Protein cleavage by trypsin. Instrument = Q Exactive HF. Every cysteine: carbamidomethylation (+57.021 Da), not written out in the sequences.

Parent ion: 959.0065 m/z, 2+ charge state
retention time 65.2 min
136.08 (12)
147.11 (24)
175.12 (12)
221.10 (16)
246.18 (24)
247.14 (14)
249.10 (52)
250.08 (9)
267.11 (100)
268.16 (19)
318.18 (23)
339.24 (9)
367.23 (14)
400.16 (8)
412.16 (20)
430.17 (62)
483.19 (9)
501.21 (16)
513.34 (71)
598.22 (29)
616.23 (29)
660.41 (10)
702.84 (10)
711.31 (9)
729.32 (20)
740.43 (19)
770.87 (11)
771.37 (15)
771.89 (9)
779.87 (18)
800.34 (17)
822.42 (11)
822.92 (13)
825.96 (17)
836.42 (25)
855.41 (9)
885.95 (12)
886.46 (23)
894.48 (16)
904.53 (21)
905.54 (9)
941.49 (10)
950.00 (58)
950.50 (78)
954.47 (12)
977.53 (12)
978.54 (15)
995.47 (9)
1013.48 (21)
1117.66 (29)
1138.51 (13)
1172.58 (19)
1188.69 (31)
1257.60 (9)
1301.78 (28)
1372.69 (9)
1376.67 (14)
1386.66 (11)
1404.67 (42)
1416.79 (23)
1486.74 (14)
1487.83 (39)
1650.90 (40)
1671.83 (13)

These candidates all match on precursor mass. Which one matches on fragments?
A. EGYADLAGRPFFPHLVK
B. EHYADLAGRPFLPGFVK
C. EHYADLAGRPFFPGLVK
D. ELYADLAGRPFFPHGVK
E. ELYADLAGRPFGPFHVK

C fits best. The matched b and y ions number 8 for A, 22 for B, 26 for C, 6 for D and 6 for E.

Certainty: firm
Fragment matches:
267.11 b2
950.50 p-NH3^2+
513.34 y5
430.17 b3
950.00 p-H2O^2+
249.10 b2-H2O
1404.67 b12
1650.90 y15
1487.83 y14
1188.69 y11
616.23 b5
598.22 b5-H2O
1117.66 y10
1301.78 y12
836.42 b15^2+
147.11 y1
246.18 y2
1416.79 y13
886.46 b16^2+ isotope
904.53 y8
1013.48 b9
412.16 b3-H2O
729.32 b6
268.16 PGL internal
779.87 b14^2+
825.96 y15^2+
894.48 y16^2+
501.21 b4
771.37 b14-NH3^2+
367.23 PGLV internal
1376.67 a12
1671.83 b15
885.95 b16^2+
136.08 immonium Y
1386.66 b12-H2O
770.87 b14-H2O^2+
660.41 y6
702.84 b12^2+
1257.60 b11
995.47 b9-H2O
483.19 b4-H2O
711.31 b6-H2O